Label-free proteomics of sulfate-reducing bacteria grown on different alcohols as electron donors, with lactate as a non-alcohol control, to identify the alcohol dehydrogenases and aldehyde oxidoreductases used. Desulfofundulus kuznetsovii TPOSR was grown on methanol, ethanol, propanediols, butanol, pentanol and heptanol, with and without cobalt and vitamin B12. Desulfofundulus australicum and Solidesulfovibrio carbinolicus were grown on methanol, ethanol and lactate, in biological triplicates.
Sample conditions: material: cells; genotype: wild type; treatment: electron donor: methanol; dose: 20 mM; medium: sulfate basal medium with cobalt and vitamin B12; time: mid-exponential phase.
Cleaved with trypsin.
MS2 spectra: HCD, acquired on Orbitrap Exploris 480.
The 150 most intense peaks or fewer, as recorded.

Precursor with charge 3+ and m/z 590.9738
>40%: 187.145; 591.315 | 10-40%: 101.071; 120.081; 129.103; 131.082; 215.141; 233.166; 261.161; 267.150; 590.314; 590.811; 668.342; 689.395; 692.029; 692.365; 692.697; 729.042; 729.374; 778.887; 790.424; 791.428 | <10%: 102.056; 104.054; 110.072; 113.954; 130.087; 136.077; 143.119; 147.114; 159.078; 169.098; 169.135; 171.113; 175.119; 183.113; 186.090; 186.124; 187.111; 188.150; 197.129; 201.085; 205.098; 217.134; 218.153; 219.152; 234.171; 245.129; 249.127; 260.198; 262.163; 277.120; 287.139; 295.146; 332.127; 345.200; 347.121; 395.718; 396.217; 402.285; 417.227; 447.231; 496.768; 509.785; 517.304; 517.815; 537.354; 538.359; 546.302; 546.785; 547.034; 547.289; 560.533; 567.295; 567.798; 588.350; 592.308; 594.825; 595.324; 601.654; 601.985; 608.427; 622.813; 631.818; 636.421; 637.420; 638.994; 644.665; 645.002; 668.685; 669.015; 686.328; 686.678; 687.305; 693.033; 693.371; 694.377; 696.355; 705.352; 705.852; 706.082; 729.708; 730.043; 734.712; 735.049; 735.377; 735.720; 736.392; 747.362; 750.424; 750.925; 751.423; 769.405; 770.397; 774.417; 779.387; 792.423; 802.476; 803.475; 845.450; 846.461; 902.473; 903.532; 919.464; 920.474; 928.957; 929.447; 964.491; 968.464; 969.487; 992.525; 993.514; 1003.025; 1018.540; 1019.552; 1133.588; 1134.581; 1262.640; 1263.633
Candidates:
* TIFFEDDTLTADKVR (prob. 99%)
Theoretical neutral mass: 1769.8836 Da
Error: +9.0 ppm
Matched intensity: 26%
From protein: B12-binding domain-containing radical SAM protein (C3Y92_18895, A0A4P6HPH0)
Precursor neutral mass: 1769.900 Da
Residues the ladder does not order: T1-I2, K13-V14
Peak annotations:
| m/z | ion |
|---|---|
| 187.145 | a2 |
| 120.081 | imm(F) |
| 778.887 | y13++ |
| 689.395 | y6 |
| 215.141 | b2 |
| 1262.640 | y11 |
| 705.352 | y12++ |
| 631.818 | y11++ |
| 779.387 | y13++ M+1 |
| 1133.588 | y10 |
| 705.852 | y12++ M+1 |
| 802.476 | y7 |
| 175.119 | y1 |
| 1263.633 | y11 M+1 |
| 903.532 | y8 |
| 588.350 | y5 |
| 102.056 | imm(E) |
| 402.285 | y3 |
| 622.813 | y11-H2O++ |
| 517.304 | y4 |
| 1018.540 | y9 |
| 1019.552 | y9 M+1 |
| 567.295 | y10++ |
| 188.150 | a2 M+1 |
| 197.129 | b2-H2O |
| 509.785 | y9++ |
| 803.475 | y7 M+1 |
| 696.355 | y12-H2O++ |
| 567.798 | y10++ M+1 |
| 345.200 | y6++ |